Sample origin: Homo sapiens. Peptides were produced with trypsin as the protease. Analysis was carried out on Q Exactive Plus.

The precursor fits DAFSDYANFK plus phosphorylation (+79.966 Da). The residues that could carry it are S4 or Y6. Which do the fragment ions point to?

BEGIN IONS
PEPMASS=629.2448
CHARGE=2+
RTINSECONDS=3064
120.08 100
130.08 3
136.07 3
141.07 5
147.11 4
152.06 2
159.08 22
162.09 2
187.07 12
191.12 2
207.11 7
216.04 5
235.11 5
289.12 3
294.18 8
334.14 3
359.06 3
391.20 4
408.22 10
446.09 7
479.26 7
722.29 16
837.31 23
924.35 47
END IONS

The observation of y5 at 722.29 and y6 at 837.31 is consistent with Y6 and inconsistent with S4. It is on Y6, making the peptide DAFSDY[Phospho]ANFK.

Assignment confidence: high
Labelled peaks: 120.08: imm(F), 130.08: y1-NH3, 147.11: y1, 159.08: a2, 187.07: b2, 207.11: internal-FS-CO, 216.04: imm(Y(ph)), 235.11: internal-FS, 294.18: y2, 334.14: b3, 359.06: internal-DY[Phospho], 391.20: y3-NH3, 408.22: y3, 446.09: internal-SDY[Phospho], 479.26: y4, 722.29: y5, 837.31: y6, 924.35: y7